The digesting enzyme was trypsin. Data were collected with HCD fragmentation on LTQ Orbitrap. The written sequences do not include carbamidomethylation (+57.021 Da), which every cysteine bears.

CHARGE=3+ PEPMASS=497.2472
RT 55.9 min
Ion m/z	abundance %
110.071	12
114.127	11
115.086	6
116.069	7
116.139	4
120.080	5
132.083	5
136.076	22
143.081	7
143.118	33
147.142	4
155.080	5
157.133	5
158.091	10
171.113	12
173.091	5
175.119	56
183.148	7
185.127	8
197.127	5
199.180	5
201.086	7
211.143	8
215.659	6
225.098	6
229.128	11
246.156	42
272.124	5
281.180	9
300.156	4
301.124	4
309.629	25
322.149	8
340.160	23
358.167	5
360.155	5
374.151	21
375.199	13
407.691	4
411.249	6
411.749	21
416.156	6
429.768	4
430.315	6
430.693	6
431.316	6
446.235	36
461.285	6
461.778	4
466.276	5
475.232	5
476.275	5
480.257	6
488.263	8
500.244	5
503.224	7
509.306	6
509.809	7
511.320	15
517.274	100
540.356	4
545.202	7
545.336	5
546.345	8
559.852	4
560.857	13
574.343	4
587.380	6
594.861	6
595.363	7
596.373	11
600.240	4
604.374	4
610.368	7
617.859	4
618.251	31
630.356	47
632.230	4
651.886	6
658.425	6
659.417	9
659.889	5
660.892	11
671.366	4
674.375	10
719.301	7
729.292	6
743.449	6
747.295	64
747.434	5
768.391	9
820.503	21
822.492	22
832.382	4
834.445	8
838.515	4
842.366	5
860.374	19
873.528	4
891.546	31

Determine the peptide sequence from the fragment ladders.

With m/z 497.2472 and charge 3+, the precursor has a neutral mass of 1488.720 Da.

Starting from water plus a proton (19.018), the y series reads from the C-terminus:
y1 175.119: +156.101 = R
y2 246.156: +71.037 = A
y3 375.199: +129.043 = E
y4 446.235: +71.036 = A
y5 517.274: +71.039 = A
y6 630.356: +113.082 = L/I
y7 743.449: +113.093 = L/I
Last y ion to MH+: 746.28 = an unresolved gap

Take a proton (1.007) as the start and read the b series from the N-terminus:
b1 116.069: +115.062 = S with the terminal +28.03
b3 340.160: +224.091 = a gap that may be H + S (this step gives no order)
b4 503.224: +163.064 = Y
b5 618.251: +115.027 = D
b6 747.295: +129.044 = E
b7 860.374: +113.079 = L/I

These steps get as far as [+28.0313]-S{224.091}YDELLAAEAR, leaving the gaps open. L is written for L/I.

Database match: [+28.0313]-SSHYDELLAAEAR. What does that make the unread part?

224.091: SH, 224.091 by calculation
Calculated mass 1488.721 Da; observed 1488.720 Da.

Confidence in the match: fairly confident
Assigned peaks: 110.071 (immonium H), 115.086 (int(AA-CO)), 116.069 (b1), 136.076 (immonium Y), 143.081 (int(AA)), 157.133 (int(LA-CO)), 158.091 (y1-NH3), 173.091 (int(AE-CO)), 175.119 (y1), 185.127 (int(LA)), 201.086 (int(AE)), 225.098 (int(SH)), 229.128 (y2-NH3), 246.156 (y2), 272.124 (int(AAE)), 309.629 (b5 2+), 322.149 (b3-H2O), 340.160 (b3), 374.151 (b6 2+), 375.199 (y3), 416.156 (int(HYD)), 430.693 (b7 2+), 446.235 (y4), 475.232 (a4), 500.244 (y5-NH3), 503.224 (b4), 517.274 (y5), 545.202 (int(HYDE)), 600.240 (b5-H2O), 618.251 (b5), 630.356 (y6), 719.301 (a6), 743.449 (y7), 747.295 (b6), 832.382 (a7), 842.366 (b7-H2O), 860.374 (b7)